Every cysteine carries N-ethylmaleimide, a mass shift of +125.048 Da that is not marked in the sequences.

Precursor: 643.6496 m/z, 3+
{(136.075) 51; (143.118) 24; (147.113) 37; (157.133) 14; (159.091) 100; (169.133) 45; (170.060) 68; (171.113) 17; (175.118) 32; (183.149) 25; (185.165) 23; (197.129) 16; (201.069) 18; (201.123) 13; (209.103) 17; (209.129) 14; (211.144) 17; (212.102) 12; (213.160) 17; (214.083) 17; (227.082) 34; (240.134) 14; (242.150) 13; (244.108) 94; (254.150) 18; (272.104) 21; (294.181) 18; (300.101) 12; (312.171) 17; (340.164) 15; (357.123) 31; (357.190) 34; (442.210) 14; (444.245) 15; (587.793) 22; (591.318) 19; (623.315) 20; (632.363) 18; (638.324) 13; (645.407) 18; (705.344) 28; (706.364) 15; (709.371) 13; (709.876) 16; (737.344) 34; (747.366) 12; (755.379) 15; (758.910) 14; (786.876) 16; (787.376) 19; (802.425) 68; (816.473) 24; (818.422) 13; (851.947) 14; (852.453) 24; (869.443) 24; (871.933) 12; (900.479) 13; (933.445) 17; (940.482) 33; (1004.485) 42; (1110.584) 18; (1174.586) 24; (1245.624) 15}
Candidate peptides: {"WGLVCAGLADM[Oxidation]ARPAEK": 0.99}
Chemical formula: C84H133N23O25S2
Theoretical neutral mass: 1927.9284 Da
Share of listed intensity explained: 44%
Cleavages seen: 11 of 16
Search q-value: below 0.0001
Protein: Mitochondrial pyruvate carrier 2 (Mpc2, P38718)
Protein's organism: Rattus norvegicus
Neutral mass: 1927.927 Da
Order not shown by the fragments: G7-L8, M11-R13, P14-E16
Fragment annotation: {"147.113": "y1 +K", "444.245": "y4 +PAE", "818.422": "y7 +M[Oxidation]AR", "933.445": "y8 +D", "1004.485": "y9 +A", "1174.586": "y11 +GL", "587.793": "y11++", "1245.624": "y12 +A", "623.315": "y12++", "737.344": "y13++ +C", "786.876": "y14++ +V", "871.933": "y16++ +GL", "244.108": "b2 +WG", "357.190": "b3 +L", "869.443": "y8-CH4SO", "940.482": "y9-CH4SO", "1110.584": "y11-CH4SO", "591.318": "y12-CH4SO++", "705.344": "y13-CH4SO++", "242.150": "internal AGL", "357.123": "internal CAG", "159.091": "imm W", "787.376": "y14++ isotope"}

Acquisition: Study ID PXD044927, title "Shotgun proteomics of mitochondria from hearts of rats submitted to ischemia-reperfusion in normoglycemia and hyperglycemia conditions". This one is from Rattus norvegicus. Recorded for this sample: material: cardiac mitochondria; treatment: ex vivo ischemia-reperfusion; medium: hyperglycemic Krebs-Henseleit buffer. Digested with trypsin. The peptides were measured on Q Exactive HF.